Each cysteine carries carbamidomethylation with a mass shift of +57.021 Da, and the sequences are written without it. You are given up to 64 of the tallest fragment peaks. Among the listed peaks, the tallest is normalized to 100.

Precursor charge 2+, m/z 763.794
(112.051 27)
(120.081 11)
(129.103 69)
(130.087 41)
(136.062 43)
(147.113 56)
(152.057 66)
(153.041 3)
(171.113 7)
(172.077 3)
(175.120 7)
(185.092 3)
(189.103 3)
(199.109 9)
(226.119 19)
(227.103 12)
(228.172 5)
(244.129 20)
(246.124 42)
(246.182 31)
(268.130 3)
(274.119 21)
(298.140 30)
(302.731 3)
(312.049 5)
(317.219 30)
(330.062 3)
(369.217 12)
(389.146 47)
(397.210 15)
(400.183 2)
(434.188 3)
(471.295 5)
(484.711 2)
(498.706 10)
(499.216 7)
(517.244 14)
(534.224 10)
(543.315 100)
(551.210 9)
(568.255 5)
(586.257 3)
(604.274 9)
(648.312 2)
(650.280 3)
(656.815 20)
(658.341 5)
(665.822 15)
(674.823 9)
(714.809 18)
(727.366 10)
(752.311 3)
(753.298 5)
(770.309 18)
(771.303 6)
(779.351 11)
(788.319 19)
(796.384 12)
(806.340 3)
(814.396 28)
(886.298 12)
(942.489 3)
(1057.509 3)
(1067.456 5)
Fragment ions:
mz,ion
147.11,y_1 +K
246.18,y_2 +V
317.22,y_3 +A
543.32,y_5 +PE
658.34,y_6 +D
129.10,y_1-H2O
130.09,y_1-NH3
228.17,y_2-H2O
727.37,y_7-H3PO4
814.40,y_8-H3PO4
942.49,y_9-H3PO4
1057.51,y_10-H3PO4
274.12,b_3-H3PO4
389.15,b_4-H3PO4
517.24,b_5-H3PO4
604.27,b_6-H3PO4
886.30,b_8-H3PO4
714.81,precursor-H3PO4²⁺
171.11,int(AV)
199.11,int(PE-CO)
227.10,int(PE)
244.13,int(DK)
298.14,int(PEA)
397.21,int(PEAV)
120.08,imm. F
Peptide candidates:
1. GS[+79.9663]FDKSS[+79.9663]DPEAVK | fairly confident
Calculated monoisotopic mass: 1525.5739 Da | Backbone bonds with an ion: 5 of 12 | Neutral mass: 1525.573 Da | Stretches of unproven order: G1-S7, P9-E10

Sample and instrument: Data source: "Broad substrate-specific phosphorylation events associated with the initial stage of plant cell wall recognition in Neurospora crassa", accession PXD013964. The biological source of the sample is Neurospora crassa. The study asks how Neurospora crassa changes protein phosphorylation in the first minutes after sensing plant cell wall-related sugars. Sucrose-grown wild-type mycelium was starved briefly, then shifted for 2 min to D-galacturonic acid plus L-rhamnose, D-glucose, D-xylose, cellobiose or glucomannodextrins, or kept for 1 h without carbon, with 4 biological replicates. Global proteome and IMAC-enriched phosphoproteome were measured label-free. Sample conditions: strain: FGSC 2489; genotype: wild type; medium: Vogel's salts, pre-grown on 2% sucrose; treatment: D-glucose; dose: 2 mM; time: 2 minute; extract: IMAC phosphopeptide enrichment. What were the spectra measured on? Q Exactive.